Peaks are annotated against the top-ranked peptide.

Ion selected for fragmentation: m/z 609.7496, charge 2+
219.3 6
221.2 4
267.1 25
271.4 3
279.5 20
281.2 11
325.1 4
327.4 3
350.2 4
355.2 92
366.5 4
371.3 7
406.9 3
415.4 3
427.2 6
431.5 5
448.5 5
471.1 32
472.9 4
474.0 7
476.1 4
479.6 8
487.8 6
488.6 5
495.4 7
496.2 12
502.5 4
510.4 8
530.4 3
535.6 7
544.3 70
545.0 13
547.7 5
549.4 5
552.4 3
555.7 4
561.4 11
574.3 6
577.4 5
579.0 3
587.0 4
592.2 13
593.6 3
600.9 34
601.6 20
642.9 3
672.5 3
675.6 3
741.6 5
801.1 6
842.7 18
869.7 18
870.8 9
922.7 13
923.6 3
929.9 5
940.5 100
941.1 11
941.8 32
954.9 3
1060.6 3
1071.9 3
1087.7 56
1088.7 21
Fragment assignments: 279.5 -> y2 | 479.6 -> y4 | 510.4 -> b4 | 869.7 -> b7 | 940.5 -> b8 | 1087.7 -> b9 | 842.7 -> b8-H3PO4 | 922.7 -> b8-H2O | 600.9 -> precursor-H2O++ | 870.8 -> b7 isotope | 1088.7 -> b9 isotope
Ranking:
- VQS[Phospho]DTEEAFI, 80%
- VQSDT[Phospho]EEAFI, 20%
The fragments leave the site open.
Neutral mass: 1217.485 Da

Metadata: Sample source (organism): Homo sapiens. The instrument was LTQ Orbitrap Velos. Fragments were measured at unit resolution, so match them within 0.5 m/z.